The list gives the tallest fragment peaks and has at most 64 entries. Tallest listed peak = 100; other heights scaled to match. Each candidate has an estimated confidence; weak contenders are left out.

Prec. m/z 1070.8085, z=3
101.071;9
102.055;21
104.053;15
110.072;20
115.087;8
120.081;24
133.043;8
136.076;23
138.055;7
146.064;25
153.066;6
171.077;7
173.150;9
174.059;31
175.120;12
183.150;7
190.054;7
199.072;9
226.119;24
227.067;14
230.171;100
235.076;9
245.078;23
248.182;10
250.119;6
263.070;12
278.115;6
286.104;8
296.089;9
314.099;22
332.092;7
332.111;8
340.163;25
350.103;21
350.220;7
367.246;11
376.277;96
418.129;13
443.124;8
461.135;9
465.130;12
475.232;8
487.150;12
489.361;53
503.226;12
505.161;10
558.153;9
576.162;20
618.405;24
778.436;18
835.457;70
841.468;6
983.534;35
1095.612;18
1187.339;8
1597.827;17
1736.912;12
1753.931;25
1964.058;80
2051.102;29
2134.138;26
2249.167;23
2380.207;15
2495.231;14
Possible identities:
* [+42.0106]-MEDSM[+15.9949]DM[+15.9949]DMSPLRPQNYLFGC[+57.0215]ELK[+229.1629]	40%
* [+42.0106]-MEDSMDM[+15.9949]DM[+15.9949]SPLRPQNYLFGC[+57.0215]ELK[+229.1629]	35%
* [+42.0106]-MEDSM[+15.9949]DMDM[+15.9949]SPLRPQNYLFGC[+57.0215]ELK[+229.1629]	25%
These differ only in where the modification sits.
Protein match: Nucleophosmin (NPM1, P06748)
Position in protein: 1-24
Protein's organism: Homo sapiens
Observed mass: 3209.404 Da
Fragment annotation (top candidate):
Q immonium 101.071
E immonium 102.055
M immonium 104.053
F immonium 120.081
C(cam) immonium 133.043
Y immonium 136.076
a1+ 146.064
b1+ 174.059
internal-PQ 226.119
internal-ED-H2O 227.067
cleaved tag 230.171
internal-SM[+15.9949] 235.076
internal-ED 245.078
internal-NY-CO 250.119
internal-M[+15.9949]D 263.070
internal-NY 278.115
internal-EDS-H2O 314.099
internal-DSM[+15.9949]-H2O 332.092
internal-EDS 332.111
internal-PQN 340.163
internal-DSM[+15.9949] 350.103
internal-PLR 367.246
y1+ 376.277
b3+ 418.129
internal-DSM[+15.9949]D 465.130
b4-H2O+ 487.150
y2+ 489.361
internal-PQNY 503.226
b4+ 505.161
y3+ 618.405
y4+ 778.436
y5+ 835.457
y7+ 1095.612
y11+ 1597.827
y12-NH3+ 1736.912
y12+ 1753.931
y14+ 1964.058
y15+ 2051.102
y18-CH4SO+ 2380.207
y19-CH4SO+ 2495.231

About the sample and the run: Species: Homo sapiens. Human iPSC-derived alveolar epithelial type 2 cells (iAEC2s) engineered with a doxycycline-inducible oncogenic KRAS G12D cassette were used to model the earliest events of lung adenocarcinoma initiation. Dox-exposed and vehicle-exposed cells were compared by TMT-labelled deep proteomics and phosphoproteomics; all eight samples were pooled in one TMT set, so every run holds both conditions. Experimental condition: strain: iPSC line with NKX2-1 GFP and SFTPC tdTomato reporters; material: iPSC-derived alveolar epithelial type 2 cells; genotype: doxycycline-inducible KRAS G12D in AAVS1; extract: whole proteome; tmt mix: doxycycline vs vehicle. Cleavage enzyme: trypsin. Spectrometer: Q Exactive HF-X. Fragment m/z values are singly charged equivalents where a charge could be assigned, and as recorded otherwise.